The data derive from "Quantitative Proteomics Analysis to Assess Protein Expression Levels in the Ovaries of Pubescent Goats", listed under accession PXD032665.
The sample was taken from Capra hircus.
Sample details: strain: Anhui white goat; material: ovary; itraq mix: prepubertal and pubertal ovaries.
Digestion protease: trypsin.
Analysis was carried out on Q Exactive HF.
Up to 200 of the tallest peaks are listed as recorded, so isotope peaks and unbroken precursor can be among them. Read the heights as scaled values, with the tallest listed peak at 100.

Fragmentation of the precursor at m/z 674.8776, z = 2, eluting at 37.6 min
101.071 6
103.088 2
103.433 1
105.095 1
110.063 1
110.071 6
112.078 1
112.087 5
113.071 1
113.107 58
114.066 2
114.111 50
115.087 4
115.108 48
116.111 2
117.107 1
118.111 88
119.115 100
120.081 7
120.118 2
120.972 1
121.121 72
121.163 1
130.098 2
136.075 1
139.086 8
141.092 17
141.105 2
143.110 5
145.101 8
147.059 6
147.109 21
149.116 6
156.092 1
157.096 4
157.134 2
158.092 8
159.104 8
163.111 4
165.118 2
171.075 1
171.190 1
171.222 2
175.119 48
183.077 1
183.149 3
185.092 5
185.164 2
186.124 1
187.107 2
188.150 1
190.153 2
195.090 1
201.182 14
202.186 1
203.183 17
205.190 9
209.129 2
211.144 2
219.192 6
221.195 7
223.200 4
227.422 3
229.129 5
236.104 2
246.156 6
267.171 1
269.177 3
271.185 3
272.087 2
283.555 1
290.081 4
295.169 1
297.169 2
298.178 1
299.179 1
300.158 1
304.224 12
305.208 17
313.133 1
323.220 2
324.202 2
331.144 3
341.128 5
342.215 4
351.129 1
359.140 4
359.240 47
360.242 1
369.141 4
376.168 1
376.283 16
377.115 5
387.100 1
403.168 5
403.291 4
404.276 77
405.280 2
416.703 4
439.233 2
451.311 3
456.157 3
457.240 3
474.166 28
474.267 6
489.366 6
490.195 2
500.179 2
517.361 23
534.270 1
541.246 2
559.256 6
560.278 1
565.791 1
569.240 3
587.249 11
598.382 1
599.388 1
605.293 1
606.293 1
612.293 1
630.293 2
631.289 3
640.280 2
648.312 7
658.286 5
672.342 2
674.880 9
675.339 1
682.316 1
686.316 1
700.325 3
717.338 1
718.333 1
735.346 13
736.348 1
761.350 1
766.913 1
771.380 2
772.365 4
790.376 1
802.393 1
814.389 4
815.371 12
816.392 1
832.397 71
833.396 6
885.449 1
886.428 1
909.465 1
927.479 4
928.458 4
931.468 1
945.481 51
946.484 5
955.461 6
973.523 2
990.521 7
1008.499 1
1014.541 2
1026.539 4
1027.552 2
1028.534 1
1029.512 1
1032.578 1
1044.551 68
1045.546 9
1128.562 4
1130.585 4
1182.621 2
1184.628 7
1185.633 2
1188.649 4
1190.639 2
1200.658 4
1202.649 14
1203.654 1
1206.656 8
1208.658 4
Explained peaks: 175.119 is y1 +R; 246.156 is y2 +A; 359.240 is y3 +L; 474.267 is y4 +D; 648.312 is y5 +C[Propionamide]; 735.346 is y6 +S; 832.397 is y7 +P; 416.703 is y7^2; 945.481 is y8 +L; 404.276 is b1 +[iTRAQ8plex]-V; 517.361 is b2 +L; 990.521 is b6; 158.092 is y1-NH3; 229.129 is y2-NH3; 342.215 is y3-NH3; 457.240 is y4-NH3; 631.289 is y5-NH3; 717.338 is y6-H2O; 814.389 is y7-H2O; 815.371 is y7-NH3; 928.458 is y8-NH3; 376.283 is a1; 489.366 is a2; 674.880 is p^2; 157.096 is int PS-CO; 183.149 is int LP-CO; 185.092 is int PS; 211.144 is int LP; 290.081 is int C[Propionamide]D; 298.178 is int LPS; 300.158 is int DLA; 341.128 is int PSC[Propionamide]-H2O; 359.140 is int PSC[Propionamide]; 474.166 is int PSC[Propionamide]D; 490.195 is int SC[Propionamide]DL; 587.249 is int PSC[Propionamide]DL; 658.286 is int PSC[Propionamide]DLA; 112.087 is R-NH3 immonium; 113.107 is tag reporter; 114.111 is tag reporter; 115.108 is tag reporter; 116.111 is tag reporter; 117.107 is tag reporter; 118.111 is tag reporter; 119.115 is tag reporter; 120.118 is tag reporter; 121.121 is tag reporter; 360.242 is y3 isotope; 405.280 is b1 isotope; 736.348 is y6 isotope; 833.396 is y7 isotope; 946.484 is y8 isotope
Candidate sequences:
  [iTRAQ8plex]-VLPSC[Propionamide]DLAR (90%)
PTMs: an iTRAQ 8-plex tag on the N-terminus and propionamide on C5
Mass error: -6.0 ppm
Cleavages seen: 8 of 8
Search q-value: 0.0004
Source protein: Dehydrogenase/reductase 1 (DHRS1, A0A452DXW0)
Position in protein: 252-260
Measured neutral mass: 1347.741 Da
Order not shown by the fragments: none